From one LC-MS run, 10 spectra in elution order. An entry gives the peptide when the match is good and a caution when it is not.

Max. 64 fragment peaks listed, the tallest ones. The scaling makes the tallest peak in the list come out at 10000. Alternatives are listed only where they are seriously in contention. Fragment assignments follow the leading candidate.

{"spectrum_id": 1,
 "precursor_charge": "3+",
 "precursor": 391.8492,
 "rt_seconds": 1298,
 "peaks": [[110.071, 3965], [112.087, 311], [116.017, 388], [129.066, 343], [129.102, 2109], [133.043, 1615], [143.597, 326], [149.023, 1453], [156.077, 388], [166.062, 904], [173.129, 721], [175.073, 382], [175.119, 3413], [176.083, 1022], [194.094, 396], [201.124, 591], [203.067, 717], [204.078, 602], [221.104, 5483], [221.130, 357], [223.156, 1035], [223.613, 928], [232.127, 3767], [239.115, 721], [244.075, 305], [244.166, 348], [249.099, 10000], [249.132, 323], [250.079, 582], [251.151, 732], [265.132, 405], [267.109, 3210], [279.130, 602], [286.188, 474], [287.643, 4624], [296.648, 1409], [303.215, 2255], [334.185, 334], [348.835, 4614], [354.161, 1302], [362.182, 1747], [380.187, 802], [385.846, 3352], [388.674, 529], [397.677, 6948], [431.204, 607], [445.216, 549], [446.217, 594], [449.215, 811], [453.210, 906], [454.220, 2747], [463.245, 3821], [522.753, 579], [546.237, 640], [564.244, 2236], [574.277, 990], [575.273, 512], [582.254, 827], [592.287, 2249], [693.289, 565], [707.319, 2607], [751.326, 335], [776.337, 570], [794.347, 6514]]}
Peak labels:
175.119  y1 +R
303.215  y2 +K
463.245  y3 +C(cam)
232.127  y3++
592.287  y4 +E
296.648  y4++
707.319  y5 +D
354.161  y5++
794.347  y6 +S
397.677  y6++
454.220  y7++ +I
522.753  y8++ +H
348.835  y8+++
267.109  b2 +EH
582.254  b5 +ISD
286.188  y2-NH3
143.597  y2-NH3++
446.217  y3-NH3
223.613  y3-NH3++
574.277  y4-H2O
287.643  y4-H2O++
776.337  y6-H2O
388.674  y6-H2O++
445.216  y7-H2O++
249.099  b2-H2O
362.182  b3-H2O
449.215  b4-H2O
564.244  b5-H2O
693.289  b6-H2O
239.115  a2
385.846  precursor-H2O+++
173.129  internal-IS-CO
175.073  internal-SD-CO
201.124  internal-IS
203.067  internal-SD
223.156  internal-HI-CO
251.151  internal-HI
453.210  internal-HISD
110.071  H immonium
112.087  R-NH3 immonium
133.043  C(cam) immonium
Possible sequences: {"EHISDEC(cam)KR": "secure"}
Monoisotopic mass: 1172.5244 Da
Precursor error: +1.1 ppm
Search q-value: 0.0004

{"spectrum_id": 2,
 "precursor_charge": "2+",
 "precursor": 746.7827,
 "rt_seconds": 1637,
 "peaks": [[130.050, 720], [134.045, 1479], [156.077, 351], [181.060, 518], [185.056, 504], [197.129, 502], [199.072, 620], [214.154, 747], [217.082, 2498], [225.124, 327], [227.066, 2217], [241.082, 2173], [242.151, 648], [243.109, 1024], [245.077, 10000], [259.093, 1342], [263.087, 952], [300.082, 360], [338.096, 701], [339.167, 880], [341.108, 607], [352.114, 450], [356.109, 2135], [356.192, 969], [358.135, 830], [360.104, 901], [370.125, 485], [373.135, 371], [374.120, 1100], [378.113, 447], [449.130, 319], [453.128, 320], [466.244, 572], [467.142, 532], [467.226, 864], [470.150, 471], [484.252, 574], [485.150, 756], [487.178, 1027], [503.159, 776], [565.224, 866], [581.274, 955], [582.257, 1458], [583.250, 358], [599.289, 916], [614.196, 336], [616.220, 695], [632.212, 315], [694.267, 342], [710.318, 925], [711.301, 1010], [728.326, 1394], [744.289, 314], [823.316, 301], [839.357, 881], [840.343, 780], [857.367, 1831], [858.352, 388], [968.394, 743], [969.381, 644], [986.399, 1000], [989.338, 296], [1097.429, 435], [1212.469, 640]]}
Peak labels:
134.045  y1 +D
263.087  y2 +E
378.113  y3 +D
242.151  b2 +QI
356.192  b3 +N
484.252  b4 +Q
599.289  b5 +D
728.326  b6 +E
857.367  b7 +E
986.399  b8 +E
245.077  y2-H2O
360.104  y3-H2O
225.124  b2-NH3
339.167  b3-NH3
466.244  b4-H2O
467.226  b4-NH3
581.274  b5-H2O
582.257  b5-NH3
710.318  b6-H2O
711.301  b6-NH3
839.357  b7-H2O
840.343  b7-NH3
968.394  b8-H2O
969.381  b8-NH3
1097.429  b9-H2O
1212.469  b10-H2O
214.154  a2
241.082  internal-EE-H2O
243.109  internal-NQ
259.093  internal-EE
356.109  internal-DEE-H2O
358.135  internal-NQD
373.135  internal-QDE
374.120  internal-DEE
487.178  internal-NQDE
503.159  internal-DEEE
Possible sequences: {"QINQDEEEEDED": "secure"}
Monoisotopic mass: 1491.5485 Da
Precursor error: +1.6 ppm
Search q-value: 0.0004

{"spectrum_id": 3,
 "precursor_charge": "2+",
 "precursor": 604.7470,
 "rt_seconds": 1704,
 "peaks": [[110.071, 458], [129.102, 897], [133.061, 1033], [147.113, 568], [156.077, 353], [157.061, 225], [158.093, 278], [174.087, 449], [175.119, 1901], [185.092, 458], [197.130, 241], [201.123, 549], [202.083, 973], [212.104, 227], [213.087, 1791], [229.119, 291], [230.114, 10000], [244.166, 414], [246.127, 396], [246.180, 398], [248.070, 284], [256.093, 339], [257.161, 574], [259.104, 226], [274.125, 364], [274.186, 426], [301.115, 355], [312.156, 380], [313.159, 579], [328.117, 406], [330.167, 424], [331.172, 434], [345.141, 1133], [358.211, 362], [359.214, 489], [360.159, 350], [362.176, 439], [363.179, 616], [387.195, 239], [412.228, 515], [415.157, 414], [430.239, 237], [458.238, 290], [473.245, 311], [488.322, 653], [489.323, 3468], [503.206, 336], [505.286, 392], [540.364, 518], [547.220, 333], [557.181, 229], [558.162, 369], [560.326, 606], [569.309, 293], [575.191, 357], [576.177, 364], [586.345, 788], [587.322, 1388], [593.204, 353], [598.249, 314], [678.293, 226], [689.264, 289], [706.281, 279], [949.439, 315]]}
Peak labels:
133.061  y1 +N
230.114  y2 +P
345.141  y3 +D
503.206  y5 +GT
202.083  b2 +NS
259.104  b3 +G
593.204  b6 +SSC(cam)
706.281  b7 +I
212.104  y2-H2O
213.087  y2-NH3
328.117  y3-NH3
415.157  b5-H2O
575.191  b6-H2O
576.177  b6-NH3
689.264  b7-NH3
174.087  a2
678.293  a7
248.070  internal-SC(cam)
Possible sequences: {"NSGSSC(cam)IGTDPN": "secure"}
Monoisotopic mass: 1207.4775 Da
Precursor error: +1.6 ppm
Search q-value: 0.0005

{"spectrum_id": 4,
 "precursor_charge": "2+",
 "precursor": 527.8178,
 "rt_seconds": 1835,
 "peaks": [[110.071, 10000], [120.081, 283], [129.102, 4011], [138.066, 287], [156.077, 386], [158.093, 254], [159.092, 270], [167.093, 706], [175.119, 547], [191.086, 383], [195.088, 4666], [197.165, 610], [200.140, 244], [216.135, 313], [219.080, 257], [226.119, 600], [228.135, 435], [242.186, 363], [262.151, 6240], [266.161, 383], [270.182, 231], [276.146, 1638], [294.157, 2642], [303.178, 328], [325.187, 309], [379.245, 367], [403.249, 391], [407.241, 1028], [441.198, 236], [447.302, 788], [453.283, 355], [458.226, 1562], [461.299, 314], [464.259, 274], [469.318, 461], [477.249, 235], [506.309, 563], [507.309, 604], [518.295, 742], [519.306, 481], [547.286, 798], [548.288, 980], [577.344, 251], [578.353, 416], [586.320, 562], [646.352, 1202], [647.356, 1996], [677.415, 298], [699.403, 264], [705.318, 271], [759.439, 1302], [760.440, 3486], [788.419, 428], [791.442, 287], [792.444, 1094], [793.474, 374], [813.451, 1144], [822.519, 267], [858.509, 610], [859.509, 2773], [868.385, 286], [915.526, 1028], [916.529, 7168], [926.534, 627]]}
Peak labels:
458.226  y4
586.320  y5 +K
699.403  y6 +I
813.451  y7 +N
926.534  y8 +I
242.186  b2 +KI
469.318  b4 +NI
822.519  b7 +KPQ
461.299  b8++ +V
441.198  y4-NH3
403.249  b7-NH3++
519.306  precursor-NH3++
Possible sequences: {"KINIKPQVD": "probable"}
Monoisotopic mass: 1053.6182 Da
Precursor error: +2.7 ppm
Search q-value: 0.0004

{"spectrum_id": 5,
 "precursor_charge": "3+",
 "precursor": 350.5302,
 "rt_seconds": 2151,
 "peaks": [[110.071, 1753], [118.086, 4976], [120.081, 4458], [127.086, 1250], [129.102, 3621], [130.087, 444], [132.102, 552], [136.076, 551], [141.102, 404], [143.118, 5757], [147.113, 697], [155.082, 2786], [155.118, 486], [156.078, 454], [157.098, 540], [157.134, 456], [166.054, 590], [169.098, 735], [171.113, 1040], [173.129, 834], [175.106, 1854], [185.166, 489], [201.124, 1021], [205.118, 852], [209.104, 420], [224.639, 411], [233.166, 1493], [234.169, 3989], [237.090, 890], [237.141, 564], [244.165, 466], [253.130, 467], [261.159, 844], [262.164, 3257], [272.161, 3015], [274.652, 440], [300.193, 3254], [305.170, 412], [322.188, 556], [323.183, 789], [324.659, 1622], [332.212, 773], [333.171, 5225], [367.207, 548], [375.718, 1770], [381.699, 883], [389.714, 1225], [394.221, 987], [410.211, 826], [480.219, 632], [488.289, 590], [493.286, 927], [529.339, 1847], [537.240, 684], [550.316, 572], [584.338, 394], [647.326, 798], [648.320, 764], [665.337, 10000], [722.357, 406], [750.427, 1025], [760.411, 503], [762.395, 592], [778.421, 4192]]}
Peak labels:
118.086  y1 +V
175.106  y2 +G
272.161  y3 +P
323.183  b3 +KGH
394.221  b4 +A
493.286  b5 +V
665.337  b7 +GD
333.171  b7++
778.421  b8 +I
389.714  b8++
157.098  y2-H2O
169.098  b2-NH3
305.170  b3-H2O
647.326  b7-H2O
324.659  b7-NH3++
760.411  b8-H2O
750.427  a8
127.086  internal-PG-CO
143.118  internal-AV-CO
155.082  internal-PG
171.113  internal-AV
209.104  internal-HA
110.071  H immonium
Possible sequences: {"KGHAVGDIPGV": "secure"}
Monoisotopic mass: 1048.5665 Da
Precursor error: +2.1 ppm
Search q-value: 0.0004

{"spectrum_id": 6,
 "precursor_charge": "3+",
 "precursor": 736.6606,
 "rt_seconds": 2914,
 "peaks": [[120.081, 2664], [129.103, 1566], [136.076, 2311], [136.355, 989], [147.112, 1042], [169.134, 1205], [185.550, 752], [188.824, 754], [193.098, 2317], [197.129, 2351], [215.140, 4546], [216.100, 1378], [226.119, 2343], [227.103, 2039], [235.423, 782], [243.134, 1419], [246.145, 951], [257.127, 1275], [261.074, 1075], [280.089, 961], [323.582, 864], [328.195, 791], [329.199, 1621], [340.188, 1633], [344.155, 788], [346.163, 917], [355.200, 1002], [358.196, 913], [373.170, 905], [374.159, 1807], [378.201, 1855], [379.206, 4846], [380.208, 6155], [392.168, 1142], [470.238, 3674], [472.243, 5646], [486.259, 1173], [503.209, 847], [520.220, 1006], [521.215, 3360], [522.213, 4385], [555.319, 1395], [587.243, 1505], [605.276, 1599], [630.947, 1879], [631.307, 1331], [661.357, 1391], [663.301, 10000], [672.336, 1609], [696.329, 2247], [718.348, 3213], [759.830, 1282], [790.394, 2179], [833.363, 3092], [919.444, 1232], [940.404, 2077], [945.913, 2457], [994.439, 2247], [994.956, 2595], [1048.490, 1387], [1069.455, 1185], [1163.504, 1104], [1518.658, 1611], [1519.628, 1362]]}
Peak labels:
147.112  y1 +K
661.357  y5
790.394  y6 +E
919.444  y7 +E
1048.490  y8 +E
1163.504  y9 +D
1518.658  y12 +PEE
759.830  y12++
833.363  y13++ +F
945.913  y15++ +PQ
630.947  y15+++
994.439  y16++ +P
663.301  y16+++
129.103  y1-H2O
193.098  a2
470.238  internal-PPQF
120.081  F immonium
136.076  Y immonium
Possible sequences: {"GYPPQFPEEDEEEEEQKK": "secure"}
Monoisotopic mass: 2206.9542 Da
Precursor error: +2.6 ppm
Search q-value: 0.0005

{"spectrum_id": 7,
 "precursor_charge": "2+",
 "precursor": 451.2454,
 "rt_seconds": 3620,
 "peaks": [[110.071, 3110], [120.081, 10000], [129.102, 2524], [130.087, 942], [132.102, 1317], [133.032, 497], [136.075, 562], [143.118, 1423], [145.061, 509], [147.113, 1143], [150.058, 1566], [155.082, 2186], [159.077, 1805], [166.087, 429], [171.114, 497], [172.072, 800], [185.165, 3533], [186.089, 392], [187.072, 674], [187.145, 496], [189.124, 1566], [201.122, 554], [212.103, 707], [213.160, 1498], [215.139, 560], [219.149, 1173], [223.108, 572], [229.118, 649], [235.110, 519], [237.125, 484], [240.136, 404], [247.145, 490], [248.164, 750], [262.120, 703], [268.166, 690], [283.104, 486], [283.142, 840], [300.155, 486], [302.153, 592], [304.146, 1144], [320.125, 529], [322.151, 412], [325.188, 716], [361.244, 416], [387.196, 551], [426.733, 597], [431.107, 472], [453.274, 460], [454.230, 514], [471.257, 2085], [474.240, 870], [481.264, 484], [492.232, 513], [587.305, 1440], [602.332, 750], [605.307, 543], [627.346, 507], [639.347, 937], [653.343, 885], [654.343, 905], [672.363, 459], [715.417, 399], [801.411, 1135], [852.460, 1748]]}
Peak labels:
150.058  y1 +M
474.240  y4 +PNL
602.332  y5 +K
715.417  y6 +I
187.072  b2 +DA
300.155  b3 +I
639.347  b6 +KPN
159.077  a2
Possible sequences: {"DAIKPNLM": "favoured"}

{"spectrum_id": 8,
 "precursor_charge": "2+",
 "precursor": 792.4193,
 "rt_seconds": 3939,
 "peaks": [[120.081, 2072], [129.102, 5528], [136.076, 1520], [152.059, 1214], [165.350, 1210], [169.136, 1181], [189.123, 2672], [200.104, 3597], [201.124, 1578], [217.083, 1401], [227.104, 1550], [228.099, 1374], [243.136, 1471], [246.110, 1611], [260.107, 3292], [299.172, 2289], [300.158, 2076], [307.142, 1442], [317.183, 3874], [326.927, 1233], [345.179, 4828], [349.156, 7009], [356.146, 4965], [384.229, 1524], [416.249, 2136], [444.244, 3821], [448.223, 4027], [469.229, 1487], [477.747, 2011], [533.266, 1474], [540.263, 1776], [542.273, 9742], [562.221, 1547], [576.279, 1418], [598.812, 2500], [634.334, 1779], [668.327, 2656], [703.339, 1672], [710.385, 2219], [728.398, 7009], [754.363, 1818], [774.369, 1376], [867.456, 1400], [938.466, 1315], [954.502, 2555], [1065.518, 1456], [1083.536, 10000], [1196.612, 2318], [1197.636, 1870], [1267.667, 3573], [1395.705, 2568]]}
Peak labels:
189.123  y2 +VA
317.183  y3 +Q
728.398  b7
954.502  b9 +PE
477.747  b9++
1083.536  b10 +E
542.273  b10++
1196.612  b11 +I
598.812  b11++
1267.667  b12 +A
634.334  b12++
1395.705  b13 +Q
299.172  y3-H2O
300.158  y3-NH3
710.385  b7-H2O
469.229  b9-NH3++
1065.518  b10-H2O
533.266  b10-H2O++
200.104  internal-AQ
201.124  internal-VT
227.104  internal-PE
243.136  internal-EI
356.146  internal-PEE
668.327  internal-PEEIAQ
Possible sequences: {"NSKPVTTPEEIAQVA": "probable"}
Monoisotopic mass: 1582.8203 Da
Precursor error: +2.4 ppm
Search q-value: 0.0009

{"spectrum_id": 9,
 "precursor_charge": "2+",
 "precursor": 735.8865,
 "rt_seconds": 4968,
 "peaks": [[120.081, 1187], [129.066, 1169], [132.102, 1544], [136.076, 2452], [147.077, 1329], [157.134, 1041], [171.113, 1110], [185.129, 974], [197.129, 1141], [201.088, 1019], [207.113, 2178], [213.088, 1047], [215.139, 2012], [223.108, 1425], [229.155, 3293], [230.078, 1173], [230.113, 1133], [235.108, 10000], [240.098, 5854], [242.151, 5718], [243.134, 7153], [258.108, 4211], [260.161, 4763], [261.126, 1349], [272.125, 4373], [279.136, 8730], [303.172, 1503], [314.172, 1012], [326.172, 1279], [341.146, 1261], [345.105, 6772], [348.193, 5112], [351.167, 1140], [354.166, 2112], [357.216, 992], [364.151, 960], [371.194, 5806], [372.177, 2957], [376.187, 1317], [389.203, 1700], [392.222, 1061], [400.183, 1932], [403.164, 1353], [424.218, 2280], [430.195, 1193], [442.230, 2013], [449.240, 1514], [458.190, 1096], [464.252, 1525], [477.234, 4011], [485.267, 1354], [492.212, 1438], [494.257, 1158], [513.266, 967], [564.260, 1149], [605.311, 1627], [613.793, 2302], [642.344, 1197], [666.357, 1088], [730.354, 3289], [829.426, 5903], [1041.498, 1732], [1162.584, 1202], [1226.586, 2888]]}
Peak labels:
132.102  y1 +L
642.344  y6
261.126  b2 +IM(ox)
730.354  b6
829.426  b7 +V
1041.498  b9 +PD
1226.586  b11 +QG
613.793  b11++
197.129  b2-CH4SO
666.357  b6-CH4SO
1162.584  b11-CH4SO
Possible sequences: {"IM(ox)RPTDVPDQGLL": "favoured"}

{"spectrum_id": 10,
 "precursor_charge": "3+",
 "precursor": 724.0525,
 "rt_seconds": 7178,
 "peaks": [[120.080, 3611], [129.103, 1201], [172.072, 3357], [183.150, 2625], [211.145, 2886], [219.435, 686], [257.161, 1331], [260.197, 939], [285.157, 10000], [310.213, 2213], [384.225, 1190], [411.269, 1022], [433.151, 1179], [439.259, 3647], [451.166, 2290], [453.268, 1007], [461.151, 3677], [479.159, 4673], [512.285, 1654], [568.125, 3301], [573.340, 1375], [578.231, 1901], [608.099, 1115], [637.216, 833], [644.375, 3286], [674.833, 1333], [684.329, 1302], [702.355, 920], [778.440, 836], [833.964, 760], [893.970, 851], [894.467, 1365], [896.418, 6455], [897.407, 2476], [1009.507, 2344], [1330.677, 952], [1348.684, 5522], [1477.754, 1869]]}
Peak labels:
260.197  y2 +LK
512.285  y4 +HD
684.329  y6 +GD
896.418  y8 +PD
1009.507  y9 +L
1348.684  y12 +PEI
674.833  y12++
893.970  y16++
172.072  b2 +NG
285.157  b3 +L
384.225  b4 +V
129.103  y1-H2O
1330.677  y12-H2O
257.161  a3
183.150  internal-PI-CO
211.145  internal-PI
310.213  internal-LVP
439.259  internal-PIVE
894.467  y16++ M+1
Possible sequences: {"NGLVPIVEPEILPDGDHDLK": "probable"}
Monoisotopic mass: 2169.1317 Da
Precursor error: +1.8 ppm
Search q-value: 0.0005

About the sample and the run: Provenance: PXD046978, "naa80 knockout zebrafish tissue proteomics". The biological source of the sample is Danio rerio. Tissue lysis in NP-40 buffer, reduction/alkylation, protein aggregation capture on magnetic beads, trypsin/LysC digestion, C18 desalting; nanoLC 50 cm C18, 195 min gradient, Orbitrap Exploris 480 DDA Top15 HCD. Sample details: material: gut; genotype: wild type. Digestion protease: trypsin. The measurements used Orbitrap Exploris 480 as the mass spectrometer and HCD for fragmentation.